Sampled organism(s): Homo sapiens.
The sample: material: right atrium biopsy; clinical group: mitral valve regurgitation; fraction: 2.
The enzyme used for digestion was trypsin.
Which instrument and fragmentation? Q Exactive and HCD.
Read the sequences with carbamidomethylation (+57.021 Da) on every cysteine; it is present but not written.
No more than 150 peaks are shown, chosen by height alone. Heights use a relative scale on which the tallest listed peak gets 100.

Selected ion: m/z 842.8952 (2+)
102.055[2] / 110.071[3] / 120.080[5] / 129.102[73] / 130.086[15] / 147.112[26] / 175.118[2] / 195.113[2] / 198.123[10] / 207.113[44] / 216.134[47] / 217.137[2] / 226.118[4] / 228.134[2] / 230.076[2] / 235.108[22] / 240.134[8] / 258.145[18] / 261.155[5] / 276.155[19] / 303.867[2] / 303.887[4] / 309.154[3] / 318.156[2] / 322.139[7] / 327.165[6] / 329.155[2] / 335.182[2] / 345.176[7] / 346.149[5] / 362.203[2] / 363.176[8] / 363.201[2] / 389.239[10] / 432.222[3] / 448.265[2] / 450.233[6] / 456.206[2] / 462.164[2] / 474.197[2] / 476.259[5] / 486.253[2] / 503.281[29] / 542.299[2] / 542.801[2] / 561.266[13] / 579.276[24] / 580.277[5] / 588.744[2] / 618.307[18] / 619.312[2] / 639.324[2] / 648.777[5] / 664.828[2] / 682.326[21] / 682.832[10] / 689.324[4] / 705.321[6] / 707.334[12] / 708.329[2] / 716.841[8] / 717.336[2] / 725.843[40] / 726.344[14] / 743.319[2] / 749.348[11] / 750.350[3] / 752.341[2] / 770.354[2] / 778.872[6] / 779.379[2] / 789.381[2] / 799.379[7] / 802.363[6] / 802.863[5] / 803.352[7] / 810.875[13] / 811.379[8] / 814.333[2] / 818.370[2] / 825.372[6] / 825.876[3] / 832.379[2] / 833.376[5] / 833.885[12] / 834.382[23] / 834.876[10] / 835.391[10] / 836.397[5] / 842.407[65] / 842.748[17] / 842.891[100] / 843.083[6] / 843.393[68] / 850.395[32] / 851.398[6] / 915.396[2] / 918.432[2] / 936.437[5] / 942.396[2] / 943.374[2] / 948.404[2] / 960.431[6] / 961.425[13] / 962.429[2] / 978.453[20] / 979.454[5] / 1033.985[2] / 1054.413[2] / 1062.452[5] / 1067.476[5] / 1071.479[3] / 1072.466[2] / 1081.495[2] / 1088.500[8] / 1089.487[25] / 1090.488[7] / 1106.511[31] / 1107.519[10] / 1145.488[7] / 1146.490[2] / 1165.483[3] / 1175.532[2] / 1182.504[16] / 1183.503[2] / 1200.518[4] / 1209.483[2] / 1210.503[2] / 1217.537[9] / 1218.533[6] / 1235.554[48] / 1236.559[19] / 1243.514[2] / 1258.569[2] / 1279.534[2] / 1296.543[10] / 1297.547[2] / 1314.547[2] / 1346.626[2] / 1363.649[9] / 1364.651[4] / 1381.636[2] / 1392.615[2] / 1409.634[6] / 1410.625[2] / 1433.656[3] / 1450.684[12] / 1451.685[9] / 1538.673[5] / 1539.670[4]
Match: SFSKEQQTMDNLEK - 99%
Mods: none
Precursor error: -0.9 ppm
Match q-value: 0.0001
Source protein: Tripartite motif-containing protein 55 (TRIM55, Q9BYV6)
Position in protein: 9-22
Organism: Homo sapiens
Order not shown by the fragments: none
Annotation:
842.891,p(2+)
129.102,y1-18
843.393,p(2+) isotope
1235.554,y10
216.134,int(SK)
207.113,a2
725.843,y12(2+)
850.395,y7
1106.511,y9
503.281,y4
147.112,y1
1089.487,y9-17
579.276,b5
834.382,p-17(2+)
235.108,b2
682.326,y11(2+)
978.453,y8
276.155,y2
1236.559,y10 isotope
618.307,y5
258.145,y2-18
1182.504,b10
130.086,y1-17
726.344,y12(2+) isotope
561.266,b5-18
961.425,y8-17
833.885,p-18(2+)
707.334,b6
1450.684,y12
749.348,y6
389.239,y3
198.123,int(SK-18)
1107.519,y9 isotope
834.876,p-17(2+) isotope
682.832,y11(2+) isotope
1296.543,b11
1451.685,y12 isotope
1217.537,y10-18
1363.649,y11
1088.500,y9-18
716.841,y12-18(2+)
322.139,b3
1090.488,y9-17 isotope
345.176,int(SKE)
799.379,y13(2+)
705.321,b12(2+)
327.165,int(SKE-18)
1218.533,y10-18 isotope
450.233,b4
851.398,y7 isotope
1409.634,b12
979.454,y8 isotope
1067.476,b9
833.376,y7-17
1538.673,b13
936.437,b8
580.277,b5 isotope
648.777,b11(2+)
120.080,Imm-F
689.324,b6-18
1539.670,b13 isotope
1364.651,y11 isotope
1433.656,y12-17
750.350,y6 isotope
432.222,b4-18
1165.483,b10-17
486.253,y4-17
918.432,b8-18
1279.534,b11-17
363.201,int(FSK)
228.134,int(NL)
1183.503,b10 isotope
230.076,int(DN)
818.370,b7-17
217.137,int(SK) isotope
717.336,y12-18(2+) isotope
962.429,y8-17 isotope
1392.615,b12-17
1297.547,b11 isotope
619.312,y5 isotope
832.379,y7-18
1410.625,b12 isotope
102.055,Imm-E
1381.636,a12
1346.626,y11-17
474.197,int(MDNL)
462.164,int(TMDN)